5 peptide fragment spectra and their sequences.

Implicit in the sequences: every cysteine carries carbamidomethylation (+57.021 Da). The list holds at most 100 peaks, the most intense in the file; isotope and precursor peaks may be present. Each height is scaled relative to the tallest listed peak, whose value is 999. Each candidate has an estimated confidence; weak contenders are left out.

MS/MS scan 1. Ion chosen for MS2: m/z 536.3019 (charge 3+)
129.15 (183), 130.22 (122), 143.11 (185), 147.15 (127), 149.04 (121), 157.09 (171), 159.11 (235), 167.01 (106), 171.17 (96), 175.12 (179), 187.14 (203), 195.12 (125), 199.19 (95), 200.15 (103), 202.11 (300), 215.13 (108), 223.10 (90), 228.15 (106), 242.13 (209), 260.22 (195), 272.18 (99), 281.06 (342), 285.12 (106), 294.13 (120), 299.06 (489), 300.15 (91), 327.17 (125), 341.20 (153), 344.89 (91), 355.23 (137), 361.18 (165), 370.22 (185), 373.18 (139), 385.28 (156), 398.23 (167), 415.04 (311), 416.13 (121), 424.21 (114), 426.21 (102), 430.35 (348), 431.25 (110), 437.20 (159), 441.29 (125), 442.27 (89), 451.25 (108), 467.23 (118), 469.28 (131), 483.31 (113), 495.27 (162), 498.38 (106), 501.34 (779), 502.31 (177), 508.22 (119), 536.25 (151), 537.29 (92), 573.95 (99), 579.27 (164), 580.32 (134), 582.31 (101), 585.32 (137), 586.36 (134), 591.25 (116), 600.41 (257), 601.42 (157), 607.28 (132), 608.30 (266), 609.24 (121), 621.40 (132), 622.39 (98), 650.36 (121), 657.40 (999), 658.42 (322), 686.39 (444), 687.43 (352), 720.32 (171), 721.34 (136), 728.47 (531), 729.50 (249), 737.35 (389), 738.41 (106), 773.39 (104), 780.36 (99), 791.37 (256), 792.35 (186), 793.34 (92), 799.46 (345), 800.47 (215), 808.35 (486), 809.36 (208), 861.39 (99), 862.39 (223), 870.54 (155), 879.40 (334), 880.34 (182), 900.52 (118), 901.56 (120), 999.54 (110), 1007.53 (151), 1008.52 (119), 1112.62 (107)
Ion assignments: 147.15 y1 +K; 260.22 y2 +I; 373.18 y3 +L; 430.35 y4 +G; 501.34 y5 +A; 600.41 y6 +V; 657.40 y7 +G; 728.47 y8 +A; 799.46 y9 +A; 870.54 y10 +A; 999.54 y11 +E; 1112.62 y12 +L; 202.11 b2 +SN; 608.30 b6; 737.35 b7 +E; 808.35 b8 +A; 879.40 b9 +A; 1007.53 b11 +AG; 242.13 y2-H2O; 355.23 y3-H2O; 483.31 y5-H2O; 591.25 b6-NH3; 720.32 b7-NH3; 861.39 b9-H2O; 495.27 b5 or b11-H2O^2+; 431.25 y4 iso1; 502.31 y5 iso1; 609.24 b6 iso1; 658.42 y7 iso1; 729.50 y8 iso1; 738.41 b7 iso1; 800.47 y9 iso1; 809.36 b8 iso1; 880.34 b9 iso1; 1008.52 b11 iso1
Top candidate: SNVGHLEAAAGVAGLIK
Confidence: 99%
PTMs: none
Species: Trichodesmium erythraeum

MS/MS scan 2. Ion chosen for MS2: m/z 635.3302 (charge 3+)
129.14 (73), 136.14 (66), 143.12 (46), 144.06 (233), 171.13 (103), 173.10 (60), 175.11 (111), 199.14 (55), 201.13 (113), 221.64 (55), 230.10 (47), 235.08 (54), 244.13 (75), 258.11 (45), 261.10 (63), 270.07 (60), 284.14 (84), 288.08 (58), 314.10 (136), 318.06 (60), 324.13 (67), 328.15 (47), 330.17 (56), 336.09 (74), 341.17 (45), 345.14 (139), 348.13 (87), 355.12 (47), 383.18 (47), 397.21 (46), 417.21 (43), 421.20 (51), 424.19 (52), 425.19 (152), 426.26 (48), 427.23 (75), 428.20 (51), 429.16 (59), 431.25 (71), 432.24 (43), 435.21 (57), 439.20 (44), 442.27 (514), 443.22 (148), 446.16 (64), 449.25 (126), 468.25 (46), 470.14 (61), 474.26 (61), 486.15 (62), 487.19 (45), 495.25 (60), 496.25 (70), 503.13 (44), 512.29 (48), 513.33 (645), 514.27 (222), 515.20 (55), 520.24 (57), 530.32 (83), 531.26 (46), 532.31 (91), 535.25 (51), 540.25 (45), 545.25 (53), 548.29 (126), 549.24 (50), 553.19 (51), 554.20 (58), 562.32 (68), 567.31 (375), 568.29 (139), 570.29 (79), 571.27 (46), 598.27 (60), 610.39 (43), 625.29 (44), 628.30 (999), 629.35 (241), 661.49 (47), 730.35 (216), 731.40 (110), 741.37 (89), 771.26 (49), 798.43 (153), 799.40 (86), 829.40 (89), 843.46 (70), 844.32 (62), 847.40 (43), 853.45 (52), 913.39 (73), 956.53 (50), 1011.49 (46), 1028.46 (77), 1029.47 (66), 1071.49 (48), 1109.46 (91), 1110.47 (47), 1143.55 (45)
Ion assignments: 175.11 y1 +R; 345.14 y3 +GI; 442.27 y4 +P; 513.33 y5 +A; 628.30 y6 +D; 741.37 y7 +I; 798.43 y8 +G; 913.39 y9 +D; 1028.46 y10 +D; 201.13 b2 +VT; 435.21 b4 +SF; 548.29 b5 +L; 661.49 b6 +I; 328.15 y3-NH3; 425.19 y4-NH3; 495.25 y5-H2O; 417.21 b4-H2O; 530.32 b5-H2O; 426.26 y4-NH3 iso1; 443.22 y4 iso1; 514.27 y5 iso1; 549.24 b5 iso1; 629.35 y6 iso1; 799.40 y8 iso1
Top candidate: VTSFLITNDDGIDAPGIR
Confidence: 99%
PTMs: none
Species: Trichodesmium erythraeum

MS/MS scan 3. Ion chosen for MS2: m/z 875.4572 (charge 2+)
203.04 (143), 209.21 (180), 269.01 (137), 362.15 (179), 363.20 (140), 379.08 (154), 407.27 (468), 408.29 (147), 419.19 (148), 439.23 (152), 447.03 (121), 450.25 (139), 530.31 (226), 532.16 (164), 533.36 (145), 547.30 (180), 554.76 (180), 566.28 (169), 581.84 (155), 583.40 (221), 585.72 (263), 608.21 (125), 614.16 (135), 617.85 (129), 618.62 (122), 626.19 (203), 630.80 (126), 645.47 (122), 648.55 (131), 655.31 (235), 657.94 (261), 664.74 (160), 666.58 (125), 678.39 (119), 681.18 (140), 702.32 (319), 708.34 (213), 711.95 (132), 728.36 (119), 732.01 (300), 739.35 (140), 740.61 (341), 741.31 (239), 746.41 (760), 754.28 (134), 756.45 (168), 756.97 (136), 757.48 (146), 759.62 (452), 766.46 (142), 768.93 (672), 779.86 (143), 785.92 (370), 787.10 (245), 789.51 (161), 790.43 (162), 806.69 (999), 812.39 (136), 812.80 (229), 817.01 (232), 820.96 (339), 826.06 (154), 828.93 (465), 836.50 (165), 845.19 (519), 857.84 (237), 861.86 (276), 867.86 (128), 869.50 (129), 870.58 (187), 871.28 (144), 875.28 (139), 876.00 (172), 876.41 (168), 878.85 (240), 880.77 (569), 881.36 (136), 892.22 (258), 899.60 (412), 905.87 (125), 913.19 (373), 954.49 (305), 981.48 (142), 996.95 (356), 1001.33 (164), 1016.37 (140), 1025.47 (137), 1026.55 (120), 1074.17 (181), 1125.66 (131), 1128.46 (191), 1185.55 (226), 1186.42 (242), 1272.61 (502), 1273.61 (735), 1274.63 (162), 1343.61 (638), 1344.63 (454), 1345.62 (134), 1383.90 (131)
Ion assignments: 756.45 y6; 869.50 y7 +L; 1025.47 y9 +GV; 1185.55 y10 +C; 1272.61 y11 +S; 1343.61 y12 +A; 790.43 y14^2+ +VH; 407.27 b4; 881.36 b9; 739.35 y6-NH3; 547.30 b6-H2O; 450.25 a5; 732.01 b14^2+ or y13-H2O^2+; 408.29 b4 iso1; 1344.63 y12 iso1
Top candidate: GLVHASCGVLPNQELR
Confidence: 90%
PTMs: only the fixed ones
Species: Trichodesmium erythraeum

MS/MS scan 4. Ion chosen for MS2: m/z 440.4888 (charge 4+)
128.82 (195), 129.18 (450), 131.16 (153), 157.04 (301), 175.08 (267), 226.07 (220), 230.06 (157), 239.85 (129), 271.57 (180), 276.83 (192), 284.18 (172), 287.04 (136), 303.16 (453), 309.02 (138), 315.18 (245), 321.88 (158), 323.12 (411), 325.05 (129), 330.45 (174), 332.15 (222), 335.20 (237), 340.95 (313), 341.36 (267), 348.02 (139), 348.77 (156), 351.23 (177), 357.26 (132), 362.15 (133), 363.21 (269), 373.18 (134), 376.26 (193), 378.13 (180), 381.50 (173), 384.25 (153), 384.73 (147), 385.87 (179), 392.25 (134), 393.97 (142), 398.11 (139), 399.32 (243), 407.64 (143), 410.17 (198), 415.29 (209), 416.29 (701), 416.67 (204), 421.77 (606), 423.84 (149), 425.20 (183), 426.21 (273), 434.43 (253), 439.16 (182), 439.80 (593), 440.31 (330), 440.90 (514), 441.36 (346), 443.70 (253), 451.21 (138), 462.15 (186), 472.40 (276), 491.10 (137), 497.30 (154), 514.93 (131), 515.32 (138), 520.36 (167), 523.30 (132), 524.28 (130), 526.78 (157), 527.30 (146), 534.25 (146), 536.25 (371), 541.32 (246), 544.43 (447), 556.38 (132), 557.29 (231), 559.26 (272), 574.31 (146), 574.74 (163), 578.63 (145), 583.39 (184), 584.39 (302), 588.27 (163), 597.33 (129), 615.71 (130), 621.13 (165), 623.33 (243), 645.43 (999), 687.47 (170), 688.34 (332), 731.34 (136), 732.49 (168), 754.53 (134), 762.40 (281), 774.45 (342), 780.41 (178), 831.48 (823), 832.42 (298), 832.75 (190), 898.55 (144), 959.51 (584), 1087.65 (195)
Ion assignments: 175.08 y1 +R; 303.16 y2 +K; 416.29 y3 +L; 645.43 y5 +TQ; 774.45 y6 +E; 831.48 y7 +G; 959.51 y8 +Q; 1087.65 y9 +Q; 559.26 b5; 157.04 y1-H2O; 399.32 y3-NH3; 527.30 y4-NH3; 544.43 y4 or y9^2+; 832.42 y7 iso1
Top candidate: ISDDKLQQGETQLKR
Confidence: 99%
PTMs: none
Species: Trichodesmium erythraeum

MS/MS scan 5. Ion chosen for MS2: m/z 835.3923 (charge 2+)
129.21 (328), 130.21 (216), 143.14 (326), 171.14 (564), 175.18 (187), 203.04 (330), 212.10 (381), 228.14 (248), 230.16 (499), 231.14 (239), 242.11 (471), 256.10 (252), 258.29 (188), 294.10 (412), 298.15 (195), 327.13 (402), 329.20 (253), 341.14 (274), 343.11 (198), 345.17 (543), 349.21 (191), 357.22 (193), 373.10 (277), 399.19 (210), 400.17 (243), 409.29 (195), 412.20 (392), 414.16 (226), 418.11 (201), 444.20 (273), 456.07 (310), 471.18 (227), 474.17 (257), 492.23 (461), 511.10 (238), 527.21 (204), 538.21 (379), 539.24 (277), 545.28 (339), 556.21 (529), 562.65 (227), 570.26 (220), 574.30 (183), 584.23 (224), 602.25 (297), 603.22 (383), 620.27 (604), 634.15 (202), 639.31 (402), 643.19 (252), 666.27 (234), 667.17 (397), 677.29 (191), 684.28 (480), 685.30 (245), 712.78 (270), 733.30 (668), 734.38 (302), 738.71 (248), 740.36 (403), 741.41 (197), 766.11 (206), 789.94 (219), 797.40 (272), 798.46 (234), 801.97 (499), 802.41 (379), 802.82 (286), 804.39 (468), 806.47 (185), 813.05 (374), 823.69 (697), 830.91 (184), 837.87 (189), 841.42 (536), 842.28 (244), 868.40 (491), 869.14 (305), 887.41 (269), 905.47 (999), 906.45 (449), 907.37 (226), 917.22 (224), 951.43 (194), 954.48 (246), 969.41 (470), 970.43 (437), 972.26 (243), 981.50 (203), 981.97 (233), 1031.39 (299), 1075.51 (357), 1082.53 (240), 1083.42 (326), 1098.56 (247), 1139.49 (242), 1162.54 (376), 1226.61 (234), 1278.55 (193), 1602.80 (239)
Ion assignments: 294.10 y2 +M[+15.9949]K; 409.29 y3 +D; 556.21 y4 +M[+15.9949]; 684.28 y5 +Q; 797.40 y6 +L; 868.40 y7 +A; 969.41 y8 +T; 1082.53 y9 +I; 1139.49 y10 +G; 1226.61 y11 +S; 171.14 b2 +VA; 228.14 b3 +G; 329.20 b4 +T; 444.20 b5 +D; 802.41 b9; 666.27 y5-H2O; 951.43 y8-H2O; 570.26 b7-H2O; 143.14 a2; 685.30 y5 iso1
Top candidate: VAGTDSGITALQM[+15.9949]DM[+15.9949]K
Confidence: 99%
PTMs: oxidation on M13 and oxidation on M15
Species: Trichodesmium erythraeum

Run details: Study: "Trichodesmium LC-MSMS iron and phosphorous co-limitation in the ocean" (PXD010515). Source organism: Trichodesmium erythraeum IMS101. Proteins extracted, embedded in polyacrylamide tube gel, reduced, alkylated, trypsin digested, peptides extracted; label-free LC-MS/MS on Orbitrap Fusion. Recorded for this sample: strain: IMS101. The peptides come from proteins digested with trypsin. Data were collected on Orbitrap Fusion. Fragments were measured at unit resolution, so match them within 0.5 m/z.